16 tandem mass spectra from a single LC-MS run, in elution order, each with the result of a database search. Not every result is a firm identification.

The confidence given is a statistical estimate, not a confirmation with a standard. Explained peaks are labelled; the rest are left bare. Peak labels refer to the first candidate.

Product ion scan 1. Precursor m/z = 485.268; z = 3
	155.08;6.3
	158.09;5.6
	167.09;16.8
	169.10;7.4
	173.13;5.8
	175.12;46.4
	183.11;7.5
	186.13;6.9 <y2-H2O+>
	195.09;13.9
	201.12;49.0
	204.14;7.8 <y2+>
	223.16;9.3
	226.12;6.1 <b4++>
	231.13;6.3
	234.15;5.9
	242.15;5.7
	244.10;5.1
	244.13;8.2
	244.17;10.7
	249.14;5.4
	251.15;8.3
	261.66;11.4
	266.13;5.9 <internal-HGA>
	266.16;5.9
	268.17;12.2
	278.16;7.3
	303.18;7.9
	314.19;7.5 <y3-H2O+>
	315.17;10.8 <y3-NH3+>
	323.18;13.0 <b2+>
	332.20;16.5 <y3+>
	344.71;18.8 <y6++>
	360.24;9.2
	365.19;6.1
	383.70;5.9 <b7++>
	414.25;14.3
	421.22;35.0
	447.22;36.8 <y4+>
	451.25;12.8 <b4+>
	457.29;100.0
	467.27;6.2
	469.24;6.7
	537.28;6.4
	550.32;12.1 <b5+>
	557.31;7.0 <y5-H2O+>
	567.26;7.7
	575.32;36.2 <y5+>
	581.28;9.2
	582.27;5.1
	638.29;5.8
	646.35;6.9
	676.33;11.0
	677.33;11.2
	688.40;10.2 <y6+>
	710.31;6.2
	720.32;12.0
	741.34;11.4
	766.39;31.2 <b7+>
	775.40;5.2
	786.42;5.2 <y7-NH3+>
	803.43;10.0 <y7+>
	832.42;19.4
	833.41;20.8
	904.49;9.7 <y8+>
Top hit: K[Carbamidomethyl]HGAVTDIKDQGK
Probability: 55%
Other possibilities: [Carbamidomethyl]-KHGAVTDIKDQGK [10%]; KH[Carbamidomethyl]GAVTDIKDQGK [10%]; other [25%]

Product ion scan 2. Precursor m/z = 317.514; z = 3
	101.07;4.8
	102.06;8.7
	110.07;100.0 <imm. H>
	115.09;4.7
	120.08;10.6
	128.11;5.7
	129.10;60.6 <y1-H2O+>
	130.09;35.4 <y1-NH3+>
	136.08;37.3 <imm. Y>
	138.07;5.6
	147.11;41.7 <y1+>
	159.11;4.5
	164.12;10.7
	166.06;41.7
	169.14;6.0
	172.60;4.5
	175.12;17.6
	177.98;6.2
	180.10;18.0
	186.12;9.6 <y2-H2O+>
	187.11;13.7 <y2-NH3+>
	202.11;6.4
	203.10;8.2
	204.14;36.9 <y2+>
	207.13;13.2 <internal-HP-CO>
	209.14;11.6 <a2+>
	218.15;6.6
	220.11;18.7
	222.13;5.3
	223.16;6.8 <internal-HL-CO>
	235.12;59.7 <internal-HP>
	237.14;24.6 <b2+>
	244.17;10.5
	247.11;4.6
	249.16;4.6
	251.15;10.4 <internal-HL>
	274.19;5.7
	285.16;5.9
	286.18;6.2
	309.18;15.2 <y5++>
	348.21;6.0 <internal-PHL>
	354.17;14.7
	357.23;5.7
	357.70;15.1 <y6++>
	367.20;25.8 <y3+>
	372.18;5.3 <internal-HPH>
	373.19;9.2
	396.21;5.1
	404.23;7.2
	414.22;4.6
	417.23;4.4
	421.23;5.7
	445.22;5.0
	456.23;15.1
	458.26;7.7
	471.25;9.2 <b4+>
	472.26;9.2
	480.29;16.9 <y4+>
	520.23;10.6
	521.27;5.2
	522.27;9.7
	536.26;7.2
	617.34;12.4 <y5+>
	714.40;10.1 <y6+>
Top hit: VHPHLYGK
Probability: 99%
Other possibilities: -
PTMs: none
Share of listed intensity explained: 62%
Termini: one end was not made by the enzyme
Order not shown by the fragments: V1-H2

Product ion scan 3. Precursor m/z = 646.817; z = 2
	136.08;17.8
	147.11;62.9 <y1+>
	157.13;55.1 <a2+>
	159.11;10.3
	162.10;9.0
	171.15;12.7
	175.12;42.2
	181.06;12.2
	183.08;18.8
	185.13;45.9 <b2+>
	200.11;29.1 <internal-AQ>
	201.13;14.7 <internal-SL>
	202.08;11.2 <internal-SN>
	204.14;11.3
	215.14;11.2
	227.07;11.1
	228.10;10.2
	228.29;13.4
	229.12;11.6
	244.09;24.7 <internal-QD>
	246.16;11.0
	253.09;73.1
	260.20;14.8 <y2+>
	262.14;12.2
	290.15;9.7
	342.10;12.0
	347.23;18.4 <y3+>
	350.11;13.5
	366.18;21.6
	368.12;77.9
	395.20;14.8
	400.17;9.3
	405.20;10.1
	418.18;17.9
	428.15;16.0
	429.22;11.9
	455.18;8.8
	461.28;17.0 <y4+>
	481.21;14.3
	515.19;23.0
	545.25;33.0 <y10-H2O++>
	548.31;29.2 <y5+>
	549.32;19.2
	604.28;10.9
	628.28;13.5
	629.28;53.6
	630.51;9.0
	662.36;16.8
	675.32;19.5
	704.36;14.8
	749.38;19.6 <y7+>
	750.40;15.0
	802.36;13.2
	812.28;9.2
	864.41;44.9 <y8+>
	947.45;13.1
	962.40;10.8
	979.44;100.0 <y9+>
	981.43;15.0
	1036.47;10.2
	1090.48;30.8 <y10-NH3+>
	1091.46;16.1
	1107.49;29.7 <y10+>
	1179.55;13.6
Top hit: LAQDDSNSNSLK selected as M+1
Probability: 99%
Other possibilities: -
PTMs: none
Share of listed intensity explained: 41%
Order not shown by the fragments: L1-A2, S6-N7

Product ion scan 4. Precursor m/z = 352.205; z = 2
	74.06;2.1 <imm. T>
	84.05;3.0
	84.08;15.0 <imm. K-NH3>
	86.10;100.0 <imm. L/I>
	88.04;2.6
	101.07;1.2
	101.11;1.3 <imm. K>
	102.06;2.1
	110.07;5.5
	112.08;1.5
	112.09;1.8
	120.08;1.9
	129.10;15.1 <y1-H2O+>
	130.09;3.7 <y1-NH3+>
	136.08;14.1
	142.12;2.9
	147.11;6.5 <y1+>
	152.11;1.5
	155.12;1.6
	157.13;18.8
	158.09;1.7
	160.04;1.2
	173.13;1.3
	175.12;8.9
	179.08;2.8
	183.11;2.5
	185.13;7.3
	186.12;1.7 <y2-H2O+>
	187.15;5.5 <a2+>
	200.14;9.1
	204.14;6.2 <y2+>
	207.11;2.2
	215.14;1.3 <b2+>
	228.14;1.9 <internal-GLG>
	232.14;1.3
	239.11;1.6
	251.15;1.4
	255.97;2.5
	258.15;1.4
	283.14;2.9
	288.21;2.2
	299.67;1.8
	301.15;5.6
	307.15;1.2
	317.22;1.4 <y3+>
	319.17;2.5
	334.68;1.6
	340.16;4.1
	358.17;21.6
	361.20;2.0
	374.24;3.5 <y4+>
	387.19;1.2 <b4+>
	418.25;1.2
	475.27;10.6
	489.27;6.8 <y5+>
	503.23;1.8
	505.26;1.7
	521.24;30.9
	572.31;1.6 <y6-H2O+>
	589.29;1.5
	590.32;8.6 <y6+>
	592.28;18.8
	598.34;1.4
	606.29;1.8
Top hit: LTN[Deamidated]GLGK
Probability: 95%
Other possibilities: -
PTMs: deamidation on N3
Share of listed intensity explained: 46%
Order not shown by the fragments: none

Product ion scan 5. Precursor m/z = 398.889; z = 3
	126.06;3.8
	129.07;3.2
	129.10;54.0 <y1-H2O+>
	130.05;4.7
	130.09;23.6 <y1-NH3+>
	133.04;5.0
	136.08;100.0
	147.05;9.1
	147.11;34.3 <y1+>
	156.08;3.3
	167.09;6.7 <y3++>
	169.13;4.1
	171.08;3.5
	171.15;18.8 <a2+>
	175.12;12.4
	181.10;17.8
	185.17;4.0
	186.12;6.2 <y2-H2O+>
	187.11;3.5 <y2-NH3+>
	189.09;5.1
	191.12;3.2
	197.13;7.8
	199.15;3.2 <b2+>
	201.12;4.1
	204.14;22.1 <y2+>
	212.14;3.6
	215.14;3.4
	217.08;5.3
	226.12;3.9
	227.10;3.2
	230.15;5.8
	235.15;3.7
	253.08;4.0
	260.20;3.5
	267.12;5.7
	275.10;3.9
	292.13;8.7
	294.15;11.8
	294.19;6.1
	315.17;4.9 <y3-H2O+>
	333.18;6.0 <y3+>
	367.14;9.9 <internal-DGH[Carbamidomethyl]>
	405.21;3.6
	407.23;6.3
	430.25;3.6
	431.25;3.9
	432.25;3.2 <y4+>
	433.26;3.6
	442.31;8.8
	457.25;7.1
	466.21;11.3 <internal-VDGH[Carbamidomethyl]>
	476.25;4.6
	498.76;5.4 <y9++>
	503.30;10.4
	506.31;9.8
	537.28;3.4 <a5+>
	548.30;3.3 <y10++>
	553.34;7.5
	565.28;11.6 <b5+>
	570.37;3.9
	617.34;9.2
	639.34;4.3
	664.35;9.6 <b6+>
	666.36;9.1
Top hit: VVDGH[Carbamidomethyl]VVVEGK
Probability: 60%
Other possibilities: VVD[Carbamidomethyl]GHVVVEGK [10%]; other [30%]

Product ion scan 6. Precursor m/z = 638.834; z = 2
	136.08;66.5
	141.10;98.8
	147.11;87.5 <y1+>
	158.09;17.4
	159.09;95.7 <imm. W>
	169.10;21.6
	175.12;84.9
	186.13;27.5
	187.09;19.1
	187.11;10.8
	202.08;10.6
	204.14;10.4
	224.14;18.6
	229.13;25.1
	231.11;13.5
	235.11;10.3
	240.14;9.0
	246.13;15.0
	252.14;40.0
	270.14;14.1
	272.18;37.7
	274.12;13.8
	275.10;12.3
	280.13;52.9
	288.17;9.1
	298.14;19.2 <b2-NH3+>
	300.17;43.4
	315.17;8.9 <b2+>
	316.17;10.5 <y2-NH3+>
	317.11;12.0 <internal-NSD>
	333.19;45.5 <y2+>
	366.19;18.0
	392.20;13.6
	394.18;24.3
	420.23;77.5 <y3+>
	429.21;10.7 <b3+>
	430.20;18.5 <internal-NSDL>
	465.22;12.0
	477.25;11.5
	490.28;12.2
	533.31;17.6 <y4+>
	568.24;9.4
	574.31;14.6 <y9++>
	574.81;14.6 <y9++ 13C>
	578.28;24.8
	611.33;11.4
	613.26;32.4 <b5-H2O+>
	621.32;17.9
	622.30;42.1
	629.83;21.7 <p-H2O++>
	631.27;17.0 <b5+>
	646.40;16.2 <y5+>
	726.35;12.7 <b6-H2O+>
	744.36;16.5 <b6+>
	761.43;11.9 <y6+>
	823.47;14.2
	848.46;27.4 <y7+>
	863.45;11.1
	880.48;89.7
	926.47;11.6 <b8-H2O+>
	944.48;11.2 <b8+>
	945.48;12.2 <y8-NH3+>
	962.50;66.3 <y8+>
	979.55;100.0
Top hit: EK[Carbamidomethyl]NSDLISWK
Probability: 70%
Other possibilities: other [30%]

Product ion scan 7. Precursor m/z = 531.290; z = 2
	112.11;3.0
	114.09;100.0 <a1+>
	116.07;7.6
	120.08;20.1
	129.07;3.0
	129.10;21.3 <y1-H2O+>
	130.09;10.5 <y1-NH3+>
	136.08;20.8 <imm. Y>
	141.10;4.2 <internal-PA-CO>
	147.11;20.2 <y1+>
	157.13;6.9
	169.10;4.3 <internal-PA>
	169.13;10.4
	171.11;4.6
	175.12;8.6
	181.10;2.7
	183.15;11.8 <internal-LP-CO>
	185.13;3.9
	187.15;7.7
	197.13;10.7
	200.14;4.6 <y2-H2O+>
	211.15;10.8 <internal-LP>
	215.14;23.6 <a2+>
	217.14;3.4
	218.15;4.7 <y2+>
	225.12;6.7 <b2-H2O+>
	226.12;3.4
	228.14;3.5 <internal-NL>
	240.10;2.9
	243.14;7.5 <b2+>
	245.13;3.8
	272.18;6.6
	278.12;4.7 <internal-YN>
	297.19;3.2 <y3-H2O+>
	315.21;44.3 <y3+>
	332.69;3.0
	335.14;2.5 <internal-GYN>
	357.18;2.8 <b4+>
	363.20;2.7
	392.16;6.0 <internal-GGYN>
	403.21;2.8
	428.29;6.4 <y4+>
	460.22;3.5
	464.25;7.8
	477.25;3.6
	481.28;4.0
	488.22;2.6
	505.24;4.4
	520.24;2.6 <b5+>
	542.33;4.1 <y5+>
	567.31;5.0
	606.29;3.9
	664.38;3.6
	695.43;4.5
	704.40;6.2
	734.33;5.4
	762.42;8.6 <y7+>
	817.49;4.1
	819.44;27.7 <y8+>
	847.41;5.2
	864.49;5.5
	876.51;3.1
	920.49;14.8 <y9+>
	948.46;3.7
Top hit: [Acetyl]-VTGGYNLPAK
Probability: 90%
Other possibilities: -
PTMs: acetylation on the N-terminus
Share of listed intensity explained: 66%
Protein: LRP16 protein (732954, Q1HPZ5)
Order not shown by the fragments: none

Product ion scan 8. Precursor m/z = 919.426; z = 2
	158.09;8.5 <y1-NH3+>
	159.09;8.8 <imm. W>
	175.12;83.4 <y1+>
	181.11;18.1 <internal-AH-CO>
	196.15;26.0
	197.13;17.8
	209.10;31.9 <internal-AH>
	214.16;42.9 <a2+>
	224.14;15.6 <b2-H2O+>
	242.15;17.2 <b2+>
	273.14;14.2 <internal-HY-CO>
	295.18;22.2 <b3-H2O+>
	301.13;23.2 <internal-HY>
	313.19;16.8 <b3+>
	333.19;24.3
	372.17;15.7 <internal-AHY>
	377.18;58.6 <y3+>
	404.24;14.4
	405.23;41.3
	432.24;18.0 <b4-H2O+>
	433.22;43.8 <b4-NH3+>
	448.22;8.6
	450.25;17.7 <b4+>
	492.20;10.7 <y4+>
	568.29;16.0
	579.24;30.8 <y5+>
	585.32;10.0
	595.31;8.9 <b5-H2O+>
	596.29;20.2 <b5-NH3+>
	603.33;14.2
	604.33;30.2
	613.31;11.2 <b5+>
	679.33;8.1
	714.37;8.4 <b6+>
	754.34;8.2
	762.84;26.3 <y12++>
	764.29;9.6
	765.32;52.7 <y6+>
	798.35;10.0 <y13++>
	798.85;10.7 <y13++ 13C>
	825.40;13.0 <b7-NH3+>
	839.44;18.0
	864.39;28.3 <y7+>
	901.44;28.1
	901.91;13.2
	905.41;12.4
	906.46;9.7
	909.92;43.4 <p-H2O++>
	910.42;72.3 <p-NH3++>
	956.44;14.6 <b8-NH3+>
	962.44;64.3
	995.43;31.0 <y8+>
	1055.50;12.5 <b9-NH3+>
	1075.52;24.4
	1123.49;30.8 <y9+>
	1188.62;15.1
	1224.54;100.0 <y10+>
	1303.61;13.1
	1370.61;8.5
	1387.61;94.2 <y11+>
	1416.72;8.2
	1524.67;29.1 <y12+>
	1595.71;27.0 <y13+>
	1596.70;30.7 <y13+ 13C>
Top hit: QIAHYTQMVWSDSDR selected as M+1
Probability: 99%
Other possibilities: -
PTMs: none
Share of listed intensity explained: 73%
Protein: SCP-related protein (733073, Q152R4)
Order not shown by the fragments: Q1-I2, S13-D14

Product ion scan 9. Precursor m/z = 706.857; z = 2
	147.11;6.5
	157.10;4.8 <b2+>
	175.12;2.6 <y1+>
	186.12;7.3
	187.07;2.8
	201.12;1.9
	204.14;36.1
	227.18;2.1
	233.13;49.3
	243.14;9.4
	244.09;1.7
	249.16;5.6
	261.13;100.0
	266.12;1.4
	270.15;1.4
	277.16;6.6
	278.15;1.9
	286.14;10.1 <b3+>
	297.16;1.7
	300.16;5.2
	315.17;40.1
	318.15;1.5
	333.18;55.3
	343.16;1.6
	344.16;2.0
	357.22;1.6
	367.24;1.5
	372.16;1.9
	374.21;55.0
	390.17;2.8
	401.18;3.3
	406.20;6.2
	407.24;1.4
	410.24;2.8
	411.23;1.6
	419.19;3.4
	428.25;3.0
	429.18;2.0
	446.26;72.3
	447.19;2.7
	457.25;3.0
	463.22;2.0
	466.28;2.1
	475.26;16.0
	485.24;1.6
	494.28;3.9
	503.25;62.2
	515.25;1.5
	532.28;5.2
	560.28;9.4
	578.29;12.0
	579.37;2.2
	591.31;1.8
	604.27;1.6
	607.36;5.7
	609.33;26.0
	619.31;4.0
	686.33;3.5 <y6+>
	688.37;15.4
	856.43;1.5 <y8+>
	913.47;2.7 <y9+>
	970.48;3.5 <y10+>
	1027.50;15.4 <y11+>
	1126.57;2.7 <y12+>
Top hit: VGEVGGGGLGFYGSR selected as M+1
Probability: 80%
Other possibilities: other [20%]

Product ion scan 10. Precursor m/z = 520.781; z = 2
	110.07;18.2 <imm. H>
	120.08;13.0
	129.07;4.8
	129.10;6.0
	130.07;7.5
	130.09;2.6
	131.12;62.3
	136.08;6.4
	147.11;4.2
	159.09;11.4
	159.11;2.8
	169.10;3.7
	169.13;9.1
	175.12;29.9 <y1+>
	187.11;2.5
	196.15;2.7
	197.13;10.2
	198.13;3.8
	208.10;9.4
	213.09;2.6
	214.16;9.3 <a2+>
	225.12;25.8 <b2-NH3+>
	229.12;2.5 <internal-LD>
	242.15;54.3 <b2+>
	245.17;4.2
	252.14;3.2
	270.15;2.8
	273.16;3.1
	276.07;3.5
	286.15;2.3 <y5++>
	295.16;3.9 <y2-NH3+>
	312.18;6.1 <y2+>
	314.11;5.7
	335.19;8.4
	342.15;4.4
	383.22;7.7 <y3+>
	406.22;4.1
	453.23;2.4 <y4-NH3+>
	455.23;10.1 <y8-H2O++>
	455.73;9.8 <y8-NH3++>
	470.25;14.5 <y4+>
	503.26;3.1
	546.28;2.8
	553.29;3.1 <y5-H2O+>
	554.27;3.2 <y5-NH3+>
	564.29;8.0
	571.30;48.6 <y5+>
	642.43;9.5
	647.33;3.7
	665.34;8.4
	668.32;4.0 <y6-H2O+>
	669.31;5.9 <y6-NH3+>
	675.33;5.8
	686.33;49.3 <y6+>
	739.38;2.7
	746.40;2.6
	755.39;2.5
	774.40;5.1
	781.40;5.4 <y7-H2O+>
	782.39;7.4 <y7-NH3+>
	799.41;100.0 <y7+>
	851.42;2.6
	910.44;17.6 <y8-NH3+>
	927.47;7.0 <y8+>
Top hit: LQLDTSAHR
Probability: 99%
Other possibilities: -
PTMs: none
Share of listed intensity explained: 63%
Termini: one end was not made by the enzyme
Order not shown by the fragments: none

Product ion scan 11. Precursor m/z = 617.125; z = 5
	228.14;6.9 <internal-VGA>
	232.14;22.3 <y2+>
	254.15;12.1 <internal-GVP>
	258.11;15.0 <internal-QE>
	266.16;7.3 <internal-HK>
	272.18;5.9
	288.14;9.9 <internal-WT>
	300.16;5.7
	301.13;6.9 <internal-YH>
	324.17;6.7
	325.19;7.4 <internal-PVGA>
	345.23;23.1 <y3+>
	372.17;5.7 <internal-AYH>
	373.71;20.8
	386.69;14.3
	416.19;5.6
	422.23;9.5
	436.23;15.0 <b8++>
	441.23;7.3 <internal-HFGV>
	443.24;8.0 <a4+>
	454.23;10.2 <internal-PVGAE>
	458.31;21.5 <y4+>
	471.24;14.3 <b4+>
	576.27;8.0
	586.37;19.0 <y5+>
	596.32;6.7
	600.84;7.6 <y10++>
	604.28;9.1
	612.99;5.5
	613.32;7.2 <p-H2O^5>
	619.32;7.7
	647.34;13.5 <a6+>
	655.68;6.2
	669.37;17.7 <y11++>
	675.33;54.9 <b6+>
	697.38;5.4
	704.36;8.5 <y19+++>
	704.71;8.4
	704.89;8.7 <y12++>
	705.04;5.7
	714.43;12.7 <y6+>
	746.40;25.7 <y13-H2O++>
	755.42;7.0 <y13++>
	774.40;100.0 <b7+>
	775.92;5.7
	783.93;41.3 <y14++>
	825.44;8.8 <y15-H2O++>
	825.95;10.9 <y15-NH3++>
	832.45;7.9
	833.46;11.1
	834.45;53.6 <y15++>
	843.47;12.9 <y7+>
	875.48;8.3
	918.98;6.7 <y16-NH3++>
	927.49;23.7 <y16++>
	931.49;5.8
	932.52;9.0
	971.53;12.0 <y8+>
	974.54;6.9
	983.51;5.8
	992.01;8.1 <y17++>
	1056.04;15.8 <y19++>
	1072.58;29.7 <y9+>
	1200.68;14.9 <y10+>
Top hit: VAYHFGVPVGAEWTGTAHKTQEQQLIGR selected as M+1
Probability: 99%
Other possibilities: -
PTMs: none
Share of listed intensity explained: 79%
Order not shown by the fragments: V1-H4, F5-G6, G10-A11, G27-R28

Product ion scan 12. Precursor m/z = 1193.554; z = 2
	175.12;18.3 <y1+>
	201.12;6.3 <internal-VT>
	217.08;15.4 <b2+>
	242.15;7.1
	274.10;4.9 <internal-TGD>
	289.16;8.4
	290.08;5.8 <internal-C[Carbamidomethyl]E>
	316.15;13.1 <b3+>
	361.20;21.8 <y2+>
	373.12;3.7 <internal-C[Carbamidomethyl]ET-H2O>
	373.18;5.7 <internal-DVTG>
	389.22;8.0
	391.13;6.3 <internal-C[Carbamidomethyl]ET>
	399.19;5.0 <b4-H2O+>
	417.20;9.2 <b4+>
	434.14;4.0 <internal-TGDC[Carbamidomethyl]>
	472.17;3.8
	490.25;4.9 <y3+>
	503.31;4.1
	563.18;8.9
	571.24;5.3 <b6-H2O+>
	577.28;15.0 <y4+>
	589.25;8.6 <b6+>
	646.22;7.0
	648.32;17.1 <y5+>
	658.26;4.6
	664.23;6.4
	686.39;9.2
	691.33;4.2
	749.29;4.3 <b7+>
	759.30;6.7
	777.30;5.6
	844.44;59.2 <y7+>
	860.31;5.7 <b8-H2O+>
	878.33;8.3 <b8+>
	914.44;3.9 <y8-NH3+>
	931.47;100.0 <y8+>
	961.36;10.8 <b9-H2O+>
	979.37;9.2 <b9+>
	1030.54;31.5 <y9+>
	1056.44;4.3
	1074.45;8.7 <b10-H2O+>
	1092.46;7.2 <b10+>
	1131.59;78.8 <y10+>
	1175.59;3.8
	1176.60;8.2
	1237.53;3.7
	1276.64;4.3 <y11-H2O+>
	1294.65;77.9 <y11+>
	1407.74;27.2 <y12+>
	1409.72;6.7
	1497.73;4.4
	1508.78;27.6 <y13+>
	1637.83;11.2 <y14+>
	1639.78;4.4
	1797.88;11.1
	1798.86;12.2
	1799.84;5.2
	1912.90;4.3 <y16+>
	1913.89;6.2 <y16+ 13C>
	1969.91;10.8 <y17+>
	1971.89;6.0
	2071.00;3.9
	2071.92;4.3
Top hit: TDVTGDC[Carbamidomethyl]ETLYTVSPVASEWR
Probability: 99%
Other possibilities: -
PTMs: carbamidomethylation on C7
Share of listed intensity explained: 80%
Termini: one end was not made by the enzyme
Order not shown by the fragments: T1-D2, P15-V16

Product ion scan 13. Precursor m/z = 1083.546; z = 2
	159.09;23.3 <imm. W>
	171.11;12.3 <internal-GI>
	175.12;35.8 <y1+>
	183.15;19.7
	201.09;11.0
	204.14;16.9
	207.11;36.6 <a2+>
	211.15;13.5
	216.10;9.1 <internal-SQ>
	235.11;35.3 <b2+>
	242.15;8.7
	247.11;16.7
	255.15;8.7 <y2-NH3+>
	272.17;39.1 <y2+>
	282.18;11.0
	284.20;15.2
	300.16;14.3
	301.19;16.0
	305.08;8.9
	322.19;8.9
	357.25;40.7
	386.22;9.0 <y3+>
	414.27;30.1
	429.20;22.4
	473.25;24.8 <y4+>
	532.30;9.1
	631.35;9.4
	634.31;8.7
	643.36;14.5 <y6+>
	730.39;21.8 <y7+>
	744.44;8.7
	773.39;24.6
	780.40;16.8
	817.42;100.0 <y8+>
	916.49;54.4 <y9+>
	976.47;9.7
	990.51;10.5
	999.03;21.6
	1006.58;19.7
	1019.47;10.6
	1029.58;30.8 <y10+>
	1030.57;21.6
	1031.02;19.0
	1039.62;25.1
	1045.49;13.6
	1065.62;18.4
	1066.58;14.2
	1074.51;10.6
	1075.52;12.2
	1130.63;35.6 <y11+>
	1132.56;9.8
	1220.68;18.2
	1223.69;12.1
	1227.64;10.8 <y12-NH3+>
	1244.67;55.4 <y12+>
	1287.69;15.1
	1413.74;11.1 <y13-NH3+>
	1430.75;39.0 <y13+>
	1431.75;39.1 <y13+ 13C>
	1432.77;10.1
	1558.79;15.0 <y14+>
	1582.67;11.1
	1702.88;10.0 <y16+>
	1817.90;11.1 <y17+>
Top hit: AYLDGSQWNTLVSSGISNPR selected as M+1
Probability: 99%
Other possibilities: -
PTMs: none
Share of listed intensity explained: 53%
Order not shown by the fragments: A1-Y2, G5-S6, G15-I16

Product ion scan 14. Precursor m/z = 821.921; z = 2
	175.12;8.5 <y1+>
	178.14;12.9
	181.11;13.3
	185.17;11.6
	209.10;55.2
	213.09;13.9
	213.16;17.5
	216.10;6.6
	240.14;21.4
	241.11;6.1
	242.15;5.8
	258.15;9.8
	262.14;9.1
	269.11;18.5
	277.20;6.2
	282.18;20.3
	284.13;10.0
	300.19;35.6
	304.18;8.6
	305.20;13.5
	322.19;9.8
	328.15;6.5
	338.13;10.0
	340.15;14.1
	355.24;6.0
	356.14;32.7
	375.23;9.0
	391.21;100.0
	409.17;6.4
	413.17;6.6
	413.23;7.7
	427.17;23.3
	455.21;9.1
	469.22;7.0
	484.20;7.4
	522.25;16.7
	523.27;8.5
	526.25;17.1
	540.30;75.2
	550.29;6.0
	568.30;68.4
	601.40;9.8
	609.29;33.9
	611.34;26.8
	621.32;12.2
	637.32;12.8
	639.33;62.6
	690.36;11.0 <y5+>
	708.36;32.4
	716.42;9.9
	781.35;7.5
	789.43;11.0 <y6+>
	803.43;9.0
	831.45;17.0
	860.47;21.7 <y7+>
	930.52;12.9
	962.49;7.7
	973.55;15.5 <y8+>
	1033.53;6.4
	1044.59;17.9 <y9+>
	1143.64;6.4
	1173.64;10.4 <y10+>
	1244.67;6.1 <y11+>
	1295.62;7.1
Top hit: GGAPDAEALAVEVWTR selected as M+1
Probability: 90%
Other possibilities: -
PTMs: none
Share of listed intensity explained: 9%
Protein: Vitellogenin domain-containing protein (A0A8R2R577)
Order not shown by the fragments: G1-D5, E12-T15

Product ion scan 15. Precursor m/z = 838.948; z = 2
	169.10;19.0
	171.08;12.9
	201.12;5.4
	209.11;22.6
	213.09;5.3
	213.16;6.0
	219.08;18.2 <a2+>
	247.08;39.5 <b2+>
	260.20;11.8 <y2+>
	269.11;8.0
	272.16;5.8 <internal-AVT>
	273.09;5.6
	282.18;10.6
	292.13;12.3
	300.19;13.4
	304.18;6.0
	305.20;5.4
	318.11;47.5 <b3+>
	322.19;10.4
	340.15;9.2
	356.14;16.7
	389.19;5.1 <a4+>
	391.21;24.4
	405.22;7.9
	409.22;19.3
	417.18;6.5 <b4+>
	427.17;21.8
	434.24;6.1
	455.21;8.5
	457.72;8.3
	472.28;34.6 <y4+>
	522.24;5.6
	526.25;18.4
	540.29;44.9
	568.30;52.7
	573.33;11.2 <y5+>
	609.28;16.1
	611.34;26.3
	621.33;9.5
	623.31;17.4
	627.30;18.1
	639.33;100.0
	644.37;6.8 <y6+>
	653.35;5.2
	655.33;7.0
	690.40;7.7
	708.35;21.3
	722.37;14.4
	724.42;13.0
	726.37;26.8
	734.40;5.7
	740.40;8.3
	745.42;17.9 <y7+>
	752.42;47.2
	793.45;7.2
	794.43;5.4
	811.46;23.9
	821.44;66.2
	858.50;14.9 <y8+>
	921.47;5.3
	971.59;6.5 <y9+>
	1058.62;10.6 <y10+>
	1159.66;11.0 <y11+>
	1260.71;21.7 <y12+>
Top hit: N[Deamidated]MAVTTSLITATPDLK
Probability: 99%
Other possibilities: -
PTMs: deamidation on N1
Share of listed intensity explained: 24%
Order not shown by the fragments: N1-M2, P13-D14, L15-K16

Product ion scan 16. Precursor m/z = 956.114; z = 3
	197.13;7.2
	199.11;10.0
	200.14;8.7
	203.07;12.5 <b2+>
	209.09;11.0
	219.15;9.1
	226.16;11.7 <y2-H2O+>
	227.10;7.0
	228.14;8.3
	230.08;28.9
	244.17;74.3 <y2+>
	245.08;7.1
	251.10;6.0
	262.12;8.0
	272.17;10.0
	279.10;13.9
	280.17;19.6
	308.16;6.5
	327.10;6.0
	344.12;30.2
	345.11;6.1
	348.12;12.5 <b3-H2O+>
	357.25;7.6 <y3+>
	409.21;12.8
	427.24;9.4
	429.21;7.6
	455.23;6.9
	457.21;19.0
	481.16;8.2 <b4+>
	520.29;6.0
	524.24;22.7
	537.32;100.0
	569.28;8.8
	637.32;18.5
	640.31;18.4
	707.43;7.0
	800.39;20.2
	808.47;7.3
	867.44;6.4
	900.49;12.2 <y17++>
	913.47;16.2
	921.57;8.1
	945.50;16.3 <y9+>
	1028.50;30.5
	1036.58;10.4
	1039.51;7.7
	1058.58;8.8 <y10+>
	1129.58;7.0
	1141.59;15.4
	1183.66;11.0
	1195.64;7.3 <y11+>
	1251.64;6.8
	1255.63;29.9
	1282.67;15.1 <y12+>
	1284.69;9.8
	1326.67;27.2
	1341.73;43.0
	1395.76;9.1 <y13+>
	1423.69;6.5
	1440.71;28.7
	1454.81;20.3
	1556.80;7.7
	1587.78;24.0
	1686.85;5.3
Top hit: DSYDEDNDIGTFVISHIGSEDSLLPK
Probability: 90%
Other possibilities: -
PTMs: none
Share of listed intensity explained: 20%
Termini: one end was not made by the enzyme
Order not shown by the fragments: D1-S2, Y3-D4, E5-I9, G10-V13, G18-L23, P25-K26

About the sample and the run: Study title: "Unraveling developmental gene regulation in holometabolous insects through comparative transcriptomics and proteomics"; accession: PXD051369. Sampled organism(s): Bombyx mori. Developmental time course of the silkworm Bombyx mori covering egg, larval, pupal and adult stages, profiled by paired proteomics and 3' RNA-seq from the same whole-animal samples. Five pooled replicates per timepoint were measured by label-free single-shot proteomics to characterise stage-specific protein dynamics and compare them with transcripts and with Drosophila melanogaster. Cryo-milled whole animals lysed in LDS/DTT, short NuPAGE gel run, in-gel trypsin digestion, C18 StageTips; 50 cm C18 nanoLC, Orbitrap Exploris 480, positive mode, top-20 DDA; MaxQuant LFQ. Sample conditions: material: whole animal; time: egg, freshly laid (white); stage: egg. Enzymatic digestion was performed using trypsin. The peptide ions were fragmented by HCD; the mass spectrometer was Orbitrap Exploris 480.